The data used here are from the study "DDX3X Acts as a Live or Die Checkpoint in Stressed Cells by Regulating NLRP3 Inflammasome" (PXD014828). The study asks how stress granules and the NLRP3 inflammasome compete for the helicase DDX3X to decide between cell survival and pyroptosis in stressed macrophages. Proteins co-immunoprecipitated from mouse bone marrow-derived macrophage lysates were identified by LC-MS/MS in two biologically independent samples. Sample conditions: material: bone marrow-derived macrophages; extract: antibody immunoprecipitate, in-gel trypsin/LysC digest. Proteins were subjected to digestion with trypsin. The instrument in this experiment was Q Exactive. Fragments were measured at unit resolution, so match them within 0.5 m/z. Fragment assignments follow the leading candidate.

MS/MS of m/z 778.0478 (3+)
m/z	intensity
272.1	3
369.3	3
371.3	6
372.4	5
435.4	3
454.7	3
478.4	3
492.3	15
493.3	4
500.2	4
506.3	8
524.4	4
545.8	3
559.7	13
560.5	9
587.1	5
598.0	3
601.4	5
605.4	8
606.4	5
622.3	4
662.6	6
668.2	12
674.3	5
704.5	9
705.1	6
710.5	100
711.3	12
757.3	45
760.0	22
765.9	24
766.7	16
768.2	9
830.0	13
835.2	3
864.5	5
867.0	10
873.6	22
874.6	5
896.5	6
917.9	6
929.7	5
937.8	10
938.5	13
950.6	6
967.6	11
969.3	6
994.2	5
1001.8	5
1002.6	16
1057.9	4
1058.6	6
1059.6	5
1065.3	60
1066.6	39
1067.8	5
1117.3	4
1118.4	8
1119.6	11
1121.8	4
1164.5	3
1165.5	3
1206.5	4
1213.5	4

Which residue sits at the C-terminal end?
R (arginine).

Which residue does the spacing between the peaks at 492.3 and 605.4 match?
The two peaks differ by 113.1; this matches leucine or isoleucine (L/I), residue mass 113.1.

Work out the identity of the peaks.
  435.4 y3
  492.3 y4
  493.3 y4 M+1
  605.4 y5
  668.2 y10++
  674.3 b6
  765.9 y12++
  830.0 y13++
  873.6 y14++
  896.5 y7
  937.8 y15++
  1066.6 y17++
  1117.3 y18++
  1206.5 y9

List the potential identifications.
VTEQESKPVQM(ox)M(diox)YQIGLFR (fairly high, 90%)

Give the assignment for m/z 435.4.
m/z 435.4: y3, the last 3 residues (LFR), charge 1+.

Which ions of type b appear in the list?
b6.